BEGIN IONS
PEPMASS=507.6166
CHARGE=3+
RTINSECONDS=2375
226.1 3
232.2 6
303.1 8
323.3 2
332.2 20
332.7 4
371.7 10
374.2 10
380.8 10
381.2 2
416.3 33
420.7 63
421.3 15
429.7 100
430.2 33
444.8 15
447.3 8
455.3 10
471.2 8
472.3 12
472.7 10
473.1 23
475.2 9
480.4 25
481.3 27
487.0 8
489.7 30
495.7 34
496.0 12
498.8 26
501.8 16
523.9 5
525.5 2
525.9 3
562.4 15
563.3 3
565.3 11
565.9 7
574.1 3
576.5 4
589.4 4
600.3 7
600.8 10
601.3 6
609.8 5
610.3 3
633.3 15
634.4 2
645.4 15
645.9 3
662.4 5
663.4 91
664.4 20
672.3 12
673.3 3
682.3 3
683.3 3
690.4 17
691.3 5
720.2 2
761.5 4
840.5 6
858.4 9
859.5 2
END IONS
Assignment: (+304.21)-SAVTPAGGTTAAGR (prob. 99%)
Mass error: +0.0 ppm
Organism: Streptomyces formicae
Precursor neutral mass: 1519.828 Da
Residues whose order the peaks leave open: S1-V3, G13-R14
Annotated peaks: 429.7 (y10^2), 663.4 (b4), 420.7 (y10-H2O^2), 416.3 (b6^2), 480.4 (y11^2), 664.4 (b4 13C), 690.4 (y8), 501.8 (precursor-H2O^3), 444.8 (b7^2), 645.4 (b12^2 or b4-H2O), 562.4 (b3), 633.3 (y7), 672.3 (y8-H2O), 565.3 (y13^2 or b10-H2O^2), 374.2 (y4), 600.8 (b11-H2O^2), 475.2 (y5), 858.4 (y10), 303.1 (y3), 232.2 (y2), 523.9 (b9^2), 691.3 (y8 13C), 761.5 (y9), 576.5 (y6), 563.3 (b3 13C), 859.5 (y10 13C), 381.2 (y9^2), 634.4 (y7 13C)

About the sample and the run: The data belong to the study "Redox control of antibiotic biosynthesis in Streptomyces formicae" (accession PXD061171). Sample from Streptomyces formicae. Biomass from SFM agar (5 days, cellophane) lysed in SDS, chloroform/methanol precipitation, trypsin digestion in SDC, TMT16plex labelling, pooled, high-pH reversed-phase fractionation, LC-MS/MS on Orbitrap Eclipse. Conditions of this sample: material: whole-cell biomass; medium: SFM agar; time: 5 days growth. The proteins underwent trypsin digestion. Mass spectrometer Orbitrap Eclipse, fragmentation CID. Low-resolution MS/MS; allow 0.5 m/z on fragment masses.